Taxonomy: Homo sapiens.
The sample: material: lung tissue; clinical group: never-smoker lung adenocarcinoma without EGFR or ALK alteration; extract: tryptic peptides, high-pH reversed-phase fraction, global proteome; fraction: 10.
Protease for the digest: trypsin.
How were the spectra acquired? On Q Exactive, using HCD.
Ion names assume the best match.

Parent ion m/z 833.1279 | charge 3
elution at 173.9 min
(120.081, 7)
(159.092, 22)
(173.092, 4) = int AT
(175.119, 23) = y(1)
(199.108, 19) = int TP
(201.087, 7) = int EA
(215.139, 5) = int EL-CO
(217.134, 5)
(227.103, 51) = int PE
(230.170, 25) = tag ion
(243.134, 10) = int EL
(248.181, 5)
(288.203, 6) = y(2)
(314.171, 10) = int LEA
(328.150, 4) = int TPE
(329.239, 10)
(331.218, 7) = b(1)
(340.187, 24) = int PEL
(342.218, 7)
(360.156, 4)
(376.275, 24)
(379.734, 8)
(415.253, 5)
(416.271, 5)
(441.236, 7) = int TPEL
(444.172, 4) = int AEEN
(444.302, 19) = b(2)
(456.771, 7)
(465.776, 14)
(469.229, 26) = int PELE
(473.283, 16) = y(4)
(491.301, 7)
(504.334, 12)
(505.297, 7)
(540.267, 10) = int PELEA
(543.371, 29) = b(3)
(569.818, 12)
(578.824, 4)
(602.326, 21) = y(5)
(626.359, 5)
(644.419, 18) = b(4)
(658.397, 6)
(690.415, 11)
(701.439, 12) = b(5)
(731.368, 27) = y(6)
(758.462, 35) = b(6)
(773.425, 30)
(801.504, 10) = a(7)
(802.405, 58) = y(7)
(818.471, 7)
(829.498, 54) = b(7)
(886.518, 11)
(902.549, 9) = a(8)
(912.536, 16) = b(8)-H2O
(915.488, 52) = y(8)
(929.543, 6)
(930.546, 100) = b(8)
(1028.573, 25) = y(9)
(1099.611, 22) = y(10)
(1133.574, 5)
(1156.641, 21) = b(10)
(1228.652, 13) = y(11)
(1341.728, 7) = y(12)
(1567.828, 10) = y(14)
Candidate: [+229.1629]-TLVTGGATPELEALIAEENALR
Probability correct: 99%
Mods: a TMT 6/10/11-plex tag on the N-terminus; Chemical formula: C106[13C]4H186N27[15N]O37; Monoisotopic mass: 2496.3638 Da; Precursor mass error: -0.8 ppm; Matched intensity: 77%; Bonds covered: 19 of 21; Source protein: Calcium-activated potassium channel subunit alpha-1 (KCNMA1, Q12791); Residues: 1062-1083; Measured neutral mass: 2496.362 Da; Stretches of unproven order: P9-E10, N19-A20